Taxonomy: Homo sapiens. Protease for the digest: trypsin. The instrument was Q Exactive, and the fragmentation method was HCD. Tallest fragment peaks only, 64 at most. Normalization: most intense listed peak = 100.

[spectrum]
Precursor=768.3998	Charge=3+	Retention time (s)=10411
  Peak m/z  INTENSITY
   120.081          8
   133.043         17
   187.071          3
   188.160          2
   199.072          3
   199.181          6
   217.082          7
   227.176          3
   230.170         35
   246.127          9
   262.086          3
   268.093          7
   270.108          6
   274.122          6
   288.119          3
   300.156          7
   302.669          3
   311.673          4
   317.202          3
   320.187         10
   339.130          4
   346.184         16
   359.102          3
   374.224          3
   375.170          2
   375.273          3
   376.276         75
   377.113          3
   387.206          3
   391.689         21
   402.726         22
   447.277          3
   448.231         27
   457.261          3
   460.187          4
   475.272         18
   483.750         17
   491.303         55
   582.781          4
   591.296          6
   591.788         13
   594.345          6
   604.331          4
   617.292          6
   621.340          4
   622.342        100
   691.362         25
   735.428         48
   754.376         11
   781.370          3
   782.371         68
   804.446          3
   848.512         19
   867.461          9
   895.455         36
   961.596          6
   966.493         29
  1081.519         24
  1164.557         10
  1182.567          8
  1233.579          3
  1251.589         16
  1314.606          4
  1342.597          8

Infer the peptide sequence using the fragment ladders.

The precursor at m/z 768.3998 with charge 3+ has a neutral mass of 2302.178 Da.

y series, read from the C-terminus, beginning at water plus a proton (19.018):
y1 376.276: +357.258 = K(+229.16)
y2 491.303: +115.027 = D
y4 735.428: +244.125 = a gap that could be F + P, or L/I + M
y5 848.512: +113.084 = L/I
y6 961.596: +113.084 = L/I
How far from the last y ion to MH+? 1341.59 = an unread stretch

b series, read from the N-terminus, starting from a proton (1.007):
b1 317.202: +316.195 = S with the terminal +229.16
b2 374.224: +57.022 = G
b3 475.272: +101.048 = T
b4 622.342: +147.070 = F
b5 782.371: +160.029 = C(+57.02)
b6 895.455: +113.084 = L/I
b7 966.493: +71.038 = A
b8 1081.519: +115.026 = D
b9 1182.567: +101.048 = T
b10 1342.597: +160.030 = C(+57.02)

Putting the steps together: [+229.1629]-SGTFC[+57.0215]LADTC[+57.0215]LL(244.125 Da)DK[+229.1629]. This is not a full sequence. L is written for L/I.

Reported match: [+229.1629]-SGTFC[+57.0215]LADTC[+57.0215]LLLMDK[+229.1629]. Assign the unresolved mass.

Gap 244.125 -> LM (244.125)
Its calculated mass is 2302.178 Da, and the precursor gives 2302.178.

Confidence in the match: secure, 99%
Matched peaks:
m/z 120.081: F immonium
m/z 133.043: C(cam) immonium
m/z 187.071: AD internal
m/z 199.072: DT-18 internal
m/z 199.181: LL-28 internal
m/z 217.082: DT internal
m/z 227.176: LL internal
m/z 230.170: tag ion
m/z 246.127: C[+57.0215]L-28 internal
m/z 262.086: TC[+57.0215] internal
m/z 270.108: ADT-18 internal
m/z 274.122: C[+57.0215]L internal
m/z 288.119: ADT internal
m/z 300.156: LAD internal
m/z 302.669: y3-18^2
m/z 311.673: y3^2
m/z 317.202: b1
m/z 359.102: DTC[+57.0215]-18 internal
m/z 374.224: b2
m/z 375.170: TC[+57.0215]L internal
m/z 376.276: y1
m/z 377.113: DTC[+57.0215] internal
m/z 387.206: C[+57.0215]LL internal
m/z 447.277: a3
m/z 457.261: b3-18
m/z 460.187: C[+57.0215]LAD internal
m/z 475.272: b3
m/z 491.303: y2
m/z 594.345: a4
m/z 604.331: b4-18
m/z 622.342: b4
m/z 735.428: y4
m/z 754.376: a5
m/z 782.371: b5
m/z 848.512: y5
m/z 867.461: a6
m/z 895.455: b6
m/z 961.596: y6
m/z 966.493: b7
m/z 1081.519: b8
m/z 1164.557: b9-18
m/z 1182.567: b9
m/z 1314.606: a10
m/z 1342.597: b10